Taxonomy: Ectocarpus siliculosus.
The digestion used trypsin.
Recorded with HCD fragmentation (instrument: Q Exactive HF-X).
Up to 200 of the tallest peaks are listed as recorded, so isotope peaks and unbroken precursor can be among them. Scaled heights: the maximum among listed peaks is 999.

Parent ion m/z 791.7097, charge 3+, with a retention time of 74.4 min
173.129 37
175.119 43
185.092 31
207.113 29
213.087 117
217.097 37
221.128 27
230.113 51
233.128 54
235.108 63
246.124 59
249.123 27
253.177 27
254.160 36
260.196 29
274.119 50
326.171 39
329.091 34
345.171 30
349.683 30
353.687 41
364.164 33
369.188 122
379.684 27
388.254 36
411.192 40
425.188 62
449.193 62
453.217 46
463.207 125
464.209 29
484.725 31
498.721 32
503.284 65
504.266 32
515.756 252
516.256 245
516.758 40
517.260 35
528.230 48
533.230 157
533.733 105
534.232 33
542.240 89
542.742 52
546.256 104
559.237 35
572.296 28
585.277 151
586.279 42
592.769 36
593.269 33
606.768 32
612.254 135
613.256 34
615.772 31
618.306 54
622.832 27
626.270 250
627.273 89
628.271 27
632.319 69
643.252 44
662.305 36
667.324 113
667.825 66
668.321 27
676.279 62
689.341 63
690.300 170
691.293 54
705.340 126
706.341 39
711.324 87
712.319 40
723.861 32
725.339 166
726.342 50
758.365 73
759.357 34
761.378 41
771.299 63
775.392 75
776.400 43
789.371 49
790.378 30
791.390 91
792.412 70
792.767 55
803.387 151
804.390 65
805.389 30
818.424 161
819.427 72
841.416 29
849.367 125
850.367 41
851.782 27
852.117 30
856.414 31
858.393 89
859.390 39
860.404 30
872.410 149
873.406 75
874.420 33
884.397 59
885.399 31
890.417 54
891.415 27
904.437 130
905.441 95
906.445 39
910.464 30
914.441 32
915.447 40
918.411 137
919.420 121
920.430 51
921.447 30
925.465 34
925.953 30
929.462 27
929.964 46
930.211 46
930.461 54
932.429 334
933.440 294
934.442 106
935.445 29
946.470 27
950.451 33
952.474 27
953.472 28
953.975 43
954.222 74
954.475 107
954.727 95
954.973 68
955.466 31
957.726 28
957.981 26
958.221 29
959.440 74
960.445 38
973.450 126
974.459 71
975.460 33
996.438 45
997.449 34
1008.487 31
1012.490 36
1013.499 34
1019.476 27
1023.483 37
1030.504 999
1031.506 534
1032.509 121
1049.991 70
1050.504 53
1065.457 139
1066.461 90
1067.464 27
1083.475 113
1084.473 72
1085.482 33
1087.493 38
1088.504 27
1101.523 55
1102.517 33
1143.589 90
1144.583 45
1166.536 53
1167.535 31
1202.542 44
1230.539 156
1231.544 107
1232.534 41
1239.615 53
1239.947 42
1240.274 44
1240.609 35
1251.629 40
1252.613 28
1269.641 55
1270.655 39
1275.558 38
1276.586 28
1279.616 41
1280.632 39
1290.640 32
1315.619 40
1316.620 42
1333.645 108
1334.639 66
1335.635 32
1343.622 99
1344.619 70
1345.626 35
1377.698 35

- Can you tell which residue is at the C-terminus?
  Lysine, written K.

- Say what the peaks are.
  260.196 y2 +IK, 388.254 y3 +Q, 503.284 y4 +D, 618.306 y5 +D, 705.340 y6 +S, 818.424 y7 +L, 1030.504 y9 +PD, 515.756 y9^2, 1143.589 y10 +L, 572.296 y10^2, 1290.640 y11 +F, 1377.698 y12 +S, 504.266 b4, 632.319 b5 +Q, 689.341 b6 +G, 345.171 b6^2, 849.367 b7 +C[+57.0215], 425.188 b7^2, 996.438 b8 +F, 498.721 b8^2, 1083.475 b9 +S, 542.240 b9^2, 1230.539 b10 +F, 615.772 b10^2, 1343.622 b11 +L, 915.447 y8-H2O, 1012.490 y9-H2O, 1019.476 b9-CH4SO, 1065.457 b9-H2O, 533.230 b9-H2O^2, 1166.536 b10-CH4SO, 606.768 b10-H2O^2, 1279.616 b11-CH4SO, 1202.542 a10, 1315.619 a11, 326.171 LPD internal, 528.230 PDLSD internal, 643.252 PDLSDD internal, 516.256 y9^2 iso1, 516.758 y9^2 iso2, 517.260 y9^2 iso3, 533.733 b9-H2O^2 iso1, 534.232 b9-H2O^2 iso2, 542.742 b9^2 iso1, 706.341 y6 iso1, 819.427 y7 iso1, 850.367 b7 iso1, 997.449 b8 iso1, 1013.499 y9-H2O iso1, 1031.506 y9 iso1, 1032.509 y9 iso2, 1066.461 b9-H2O iso1, 1067.464 b9-H2O iso2, 1084.473 b9 iso1, 1085.482 b9 iso2, 1144.583 y10 iso1, 1167.535 b10-CH4SO iso1, 1231.544 b10 iso1, 1316.620 a11 iso1, 1344.619 b11 iso1, 1345.626 b11 iso2

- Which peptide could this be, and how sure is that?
  M[+15.9949]RVTQGC[+57.0215]FSFLPDLSDDQIK, probability 0.99

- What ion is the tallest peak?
  m/z 1030.504, ion y9, the last 9 residues (PDLSDDQIK), charge 1+.

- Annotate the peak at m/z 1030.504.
  The signal at m/z 1030.504 corresponds to y9, namely the last 9 residues (PDLSDDQIK), charge 1+.

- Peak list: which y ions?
  y2, y3, y4, y5, y6, y7, y9, y10, y11 and y12.

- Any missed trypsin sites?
  Cleavage was missed after R2, for a total of 1.